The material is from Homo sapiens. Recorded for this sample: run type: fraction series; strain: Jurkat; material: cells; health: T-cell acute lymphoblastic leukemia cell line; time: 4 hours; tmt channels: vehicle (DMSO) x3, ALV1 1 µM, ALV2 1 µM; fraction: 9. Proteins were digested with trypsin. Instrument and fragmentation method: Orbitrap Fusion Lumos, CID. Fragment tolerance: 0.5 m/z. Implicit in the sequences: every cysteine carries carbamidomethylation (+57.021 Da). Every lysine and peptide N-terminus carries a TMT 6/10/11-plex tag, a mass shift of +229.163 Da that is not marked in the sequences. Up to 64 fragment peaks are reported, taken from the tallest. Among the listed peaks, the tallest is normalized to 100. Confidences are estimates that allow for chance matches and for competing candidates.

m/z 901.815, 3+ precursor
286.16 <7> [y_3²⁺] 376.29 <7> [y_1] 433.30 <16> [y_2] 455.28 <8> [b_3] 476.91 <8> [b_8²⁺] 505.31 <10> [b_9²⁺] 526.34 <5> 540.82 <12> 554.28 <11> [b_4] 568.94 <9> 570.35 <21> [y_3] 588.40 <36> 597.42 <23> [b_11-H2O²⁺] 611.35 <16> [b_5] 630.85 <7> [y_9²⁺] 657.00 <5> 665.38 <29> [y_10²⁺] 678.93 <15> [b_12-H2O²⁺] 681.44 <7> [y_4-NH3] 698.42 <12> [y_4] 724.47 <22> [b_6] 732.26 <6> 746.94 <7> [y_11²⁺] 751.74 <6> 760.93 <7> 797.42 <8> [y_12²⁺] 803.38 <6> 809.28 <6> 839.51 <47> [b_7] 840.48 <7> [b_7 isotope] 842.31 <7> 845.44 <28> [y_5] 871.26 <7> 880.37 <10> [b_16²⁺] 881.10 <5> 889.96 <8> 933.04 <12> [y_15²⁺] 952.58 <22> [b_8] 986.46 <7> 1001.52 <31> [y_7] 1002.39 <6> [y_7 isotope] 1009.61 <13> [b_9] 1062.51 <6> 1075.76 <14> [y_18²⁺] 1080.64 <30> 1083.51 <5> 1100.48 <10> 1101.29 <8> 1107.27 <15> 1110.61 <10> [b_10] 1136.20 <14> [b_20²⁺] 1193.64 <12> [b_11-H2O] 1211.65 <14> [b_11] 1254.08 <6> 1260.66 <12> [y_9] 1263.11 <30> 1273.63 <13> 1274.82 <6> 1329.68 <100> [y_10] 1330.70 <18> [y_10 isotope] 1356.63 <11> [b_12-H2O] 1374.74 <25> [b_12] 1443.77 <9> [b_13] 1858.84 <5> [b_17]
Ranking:
  GPAVGIDLGTTYS[-18.0106]CVGVFQHGK - probable
Modifications: dehydration on S13; Formula: C116[13C]8H193N29[15N]2O34S; Calculated monoisotopic mass: 2702.4256 Da; Intensity explained: 72%; Bonds covered: 18 of 21; Protein: Heat shock cognate 71 kDa protein (HSPA8, P11142); Protein positions: 4-25